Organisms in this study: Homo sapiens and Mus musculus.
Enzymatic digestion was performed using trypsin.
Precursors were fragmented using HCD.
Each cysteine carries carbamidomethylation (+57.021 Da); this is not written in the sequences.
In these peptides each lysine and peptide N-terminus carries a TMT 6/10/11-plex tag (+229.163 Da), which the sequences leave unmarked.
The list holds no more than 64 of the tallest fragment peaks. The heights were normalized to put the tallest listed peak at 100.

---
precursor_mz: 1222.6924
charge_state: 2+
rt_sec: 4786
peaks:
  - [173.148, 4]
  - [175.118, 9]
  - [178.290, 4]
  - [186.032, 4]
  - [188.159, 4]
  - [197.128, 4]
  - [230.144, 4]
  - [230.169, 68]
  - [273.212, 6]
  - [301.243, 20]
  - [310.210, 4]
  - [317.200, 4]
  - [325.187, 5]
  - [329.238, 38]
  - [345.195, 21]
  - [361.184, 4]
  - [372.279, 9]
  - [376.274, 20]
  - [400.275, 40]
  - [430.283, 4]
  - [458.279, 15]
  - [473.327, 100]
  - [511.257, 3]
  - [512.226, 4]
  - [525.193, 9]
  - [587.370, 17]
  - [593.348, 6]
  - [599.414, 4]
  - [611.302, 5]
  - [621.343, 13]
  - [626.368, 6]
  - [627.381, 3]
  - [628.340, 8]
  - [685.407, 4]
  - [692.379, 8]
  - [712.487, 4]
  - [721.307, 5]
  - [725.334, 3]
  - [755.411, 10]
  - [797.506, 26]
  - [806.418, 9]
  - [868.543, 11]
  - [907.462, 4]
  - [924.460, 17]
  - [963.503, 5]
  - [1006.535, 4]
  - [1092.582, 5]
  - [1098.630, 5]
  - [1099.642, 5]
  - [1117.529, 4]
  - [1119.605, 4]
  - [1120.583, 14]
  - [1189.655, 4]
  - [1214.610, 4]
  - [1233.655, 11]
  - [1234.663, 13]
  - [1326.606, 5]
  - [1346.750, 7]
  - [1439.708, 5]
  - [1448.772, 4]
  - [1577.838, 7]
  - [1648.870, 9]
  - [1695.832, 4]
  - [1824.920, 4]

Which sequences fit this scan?
1. VAPEEHPMLLTEAPLNPK (0.90)

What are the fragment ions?
230.17 intact tag | 301.24 a_1 | 325.19 int PLN | 329.24 b_1 | 372.28 a_2 | 376.27 y_1 | 400.28 b_2 | 473.33 y_2 | 587.37 y_3 | 626.37 b_4 | 755.41 b_5 | 797.51 y_5 | 868.54 y_6 | 1098.63 y_8 | 1099.64 y_8 isotope | 1233.66 b_9 | 1234.66 b_9 isotope
Probably mixed in: DLYANTVLSGGTTMYPGIADR/2 at m/z 1222.62, with 175.12 y_1 | 361.18 y_3 | 458.28 b_2 | 621.34 b_3 | 628.34 y_6 | 692.38 b_4 | 806.42 b_5 | 1006.54 b_7